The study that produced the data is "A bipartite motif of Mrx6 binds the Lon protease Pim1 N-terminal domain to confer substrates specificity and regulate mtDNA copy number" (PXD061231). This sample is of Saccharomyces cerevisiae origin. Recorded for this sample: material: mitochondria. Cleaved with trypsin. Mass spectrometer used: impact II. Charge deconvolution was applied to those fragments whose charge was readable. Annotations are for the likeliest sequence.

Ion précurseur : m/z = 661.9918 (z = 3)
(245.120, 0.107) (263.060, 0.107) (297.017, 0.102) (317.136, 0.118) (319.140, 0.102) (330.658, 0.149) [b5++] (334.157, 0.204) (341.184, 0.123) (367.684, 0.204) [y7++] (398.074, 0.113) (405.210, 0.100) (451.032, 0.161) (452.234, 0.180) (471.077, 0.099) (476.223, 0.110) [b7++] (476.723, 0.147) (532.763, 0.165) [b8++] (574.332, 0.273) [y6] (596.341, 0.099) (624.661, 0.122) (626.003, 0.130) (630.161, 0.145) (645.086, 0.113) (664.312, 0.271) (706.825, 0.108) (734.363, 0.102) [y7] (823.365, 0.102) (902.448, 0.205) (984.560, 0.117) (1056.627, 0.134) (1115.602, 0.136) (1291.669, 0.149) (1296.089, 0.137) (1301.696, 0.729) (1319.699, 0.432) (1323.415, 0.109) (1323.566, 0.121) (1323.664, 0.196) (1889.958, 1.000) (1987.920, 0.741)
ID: M(ox)RNELYQLWC(cam)VASAAR (90%)
Mods: oxidation on M1 and carbamidomethylation on C10; Chemical formula: C85H134N26O25S2; Intensity explained: 13%; Cleavages seen: 5 of 15; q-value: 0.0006; Protein: Uncharacterized protein YBR230W-A (YBR230W-A, Q3E762); Measured neutral mass: 1982.954 Da